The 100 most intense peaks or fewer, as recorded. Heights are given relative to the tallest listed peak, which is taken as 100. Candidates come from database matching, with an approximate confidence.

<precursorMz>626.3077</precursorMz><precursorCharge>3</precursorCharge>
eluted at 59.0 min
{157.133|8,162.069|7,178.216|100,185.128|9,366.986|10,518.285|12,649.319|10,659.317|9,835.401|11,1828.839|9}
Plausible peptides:
1. LAETQQEK(gg)WMLEEK (prob. 90%)
Formula: C81H129N21O28S
Monoisotopic mass: 1875.9037 Da
Backbone bonds with an ion: 4 of 13
Organism: Homo sapiens
Observed mass: 1875.901 Da
Ions assigned:
m/z 518.29: y4
m/z 835.40: y6
m/z 649.32: y5
m/z 185.13: b2
m/z 659.32: y9-NH3²⁺
m/z 157.13: a2

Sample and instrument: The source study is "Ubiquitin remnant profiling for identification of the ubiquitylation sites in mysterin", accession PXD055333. This sample is of Homo sapiens origin. Experimental condition: strain: HEK293T; material: cells; extract: K-ε-GG ubiquitin remnant peptide enrichment. The protein sample was treated with trypsin for digestion. Spectra were recorded on Orbitrap Fusion Lumos using HCD fragmentation.